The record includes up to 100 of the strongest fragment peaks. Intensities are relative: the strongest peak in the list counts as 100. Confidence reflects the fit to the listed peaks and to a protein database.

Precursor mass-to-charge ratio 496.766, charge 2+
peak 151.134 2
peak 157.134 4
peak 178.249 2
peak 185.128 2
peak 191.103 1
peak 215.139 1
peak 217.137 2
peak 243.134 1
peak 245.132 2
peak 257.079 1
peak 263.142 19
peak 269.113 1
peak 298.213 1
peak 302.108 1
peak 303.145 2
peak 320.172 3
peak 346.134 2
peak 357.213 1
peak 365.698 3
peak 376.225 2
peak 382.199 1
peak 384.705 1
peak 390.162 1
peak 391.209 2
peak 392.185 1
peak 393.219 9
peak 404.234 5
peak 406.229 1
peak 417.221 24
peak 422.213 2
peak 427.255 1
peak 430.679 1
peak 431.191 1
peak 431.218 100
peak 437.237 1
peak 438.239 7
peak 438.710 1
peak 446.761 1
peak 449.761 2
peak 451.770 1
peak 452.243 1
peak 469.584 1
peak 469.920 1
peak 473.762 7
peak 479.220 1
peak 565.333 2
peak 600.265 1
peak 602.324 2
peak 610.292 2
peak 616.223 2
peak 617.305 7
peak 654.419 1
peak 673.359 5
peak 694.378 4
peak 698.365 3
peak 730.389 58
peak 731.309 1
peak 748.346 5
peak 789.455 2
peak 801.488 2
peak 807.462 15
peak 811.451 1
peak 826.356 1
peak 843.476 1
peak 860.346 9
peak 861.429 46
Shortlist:
1) YRAPEIML (75%)
2) YRAPELML (15%)
These differ only by I and L, which have the same mass.
Measured neutral mass: 991.517 Da
Peak identities (top candidate): 431.218 (b7(2+)); 730.389 (b6); 861.429 (b7); 263.142 (y2); 617.305 (b5); 673.359 (y6); 320.172 (b2); 365.698 (b6(2+)); 376.225 (y3); 602.324 (y5); 303.145 (b2-NH3); 422.213 (b7-H2O(2+)); 245.132 (y2-H2O); 391.209 (b3); 243.134 (int(EI)); 215.139 (int(EI-CO)); 811.451 (y7-H2O); 406.229 (y7-H2O(2+))
Probably co-isolated: AILEKVFTA, charge 2, m/z 496.29; its peaks: 185.128 (b2); 191.103 (y2); 298.213 (b3); 427.255 (b4); 437.237 (y4); 565.333 (y5); 654.419 (b6); 694.378 (y6); 801.488 (b7); 807.462 (y7)

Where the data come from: organism=Homo sapiens. Experimental condition: material: CD34-enriched hematopoietic progenitor cells from mobilized blood; clinical group: benign (no hematological malignancy); extract: HLA class I peptides (W6/32 immunoaffinity); method: nano-LC-MS/MS, Orbitrap Fusion Lumos, CID, positive. Protease digestion: not performed. Tandem mass spectra were obtained by CID.